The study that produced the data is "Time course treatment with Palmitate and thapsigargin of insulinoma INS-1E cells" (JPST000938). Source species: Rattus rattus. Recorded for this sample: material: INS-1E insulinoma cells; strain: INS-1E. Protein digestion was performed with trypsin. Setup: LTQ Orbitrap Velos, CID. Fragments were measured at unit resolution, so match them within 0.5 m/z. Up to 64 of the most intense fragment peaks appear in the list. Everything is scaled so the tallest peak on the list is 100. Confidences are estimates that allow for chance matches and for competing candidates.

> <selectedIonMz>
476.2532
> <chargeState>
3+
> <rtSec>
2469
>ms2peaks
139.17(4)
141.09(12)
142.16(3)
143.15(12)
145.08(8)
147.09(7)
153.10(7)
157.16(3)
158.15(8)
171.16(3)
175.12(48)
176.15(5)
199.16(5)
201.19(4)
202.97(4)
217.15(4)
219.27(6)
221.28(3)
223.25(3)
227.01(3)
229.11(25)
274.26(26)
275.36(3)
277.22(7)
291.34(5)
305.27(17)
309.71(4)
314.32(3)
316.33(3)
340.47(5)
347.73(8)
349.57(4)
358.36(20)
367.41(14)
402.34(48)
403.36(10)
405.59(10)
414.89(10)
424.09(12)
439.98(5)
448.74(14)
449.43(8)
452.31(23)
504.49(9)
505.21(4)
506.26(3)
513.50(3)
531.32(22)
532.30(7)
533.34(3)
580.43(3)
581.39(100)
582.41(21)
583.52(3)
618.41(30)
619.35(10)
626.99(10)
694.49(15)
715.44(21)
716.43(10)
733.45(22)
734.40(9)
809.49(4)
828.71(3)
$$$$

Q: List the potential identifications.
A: [iTRAQ8plex]-FELDSEQVR, probability 99%

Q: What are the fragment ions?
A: 157.16 (y1-18), 158.15 (y1-17), 175.12 (y1), 274.26 (y2), 309.71 (y5^2), 358.36 (y6-18^2), 367.41 (y6^2), 402.34 (y3), 403.36 (y3+i), 405.59 (b4^2), 414.89 (y7-18^2), 424.09 (y7^2), 448.74 (b5^2), 452.31 (b1), 504.49 (b6-18^2), 531.32 (y4), 532.30 (y4+i), 581.39 (b2), 582.41 (b2+i), 618.41 (y5), 619.35 (y5+i), 626.99 (b8^2), 694.49 (b3), 715.44 (y6-18), 716.43 (y6-18+i), 733.45 (y6), 734.40 (y6+i), 809.49 (b4)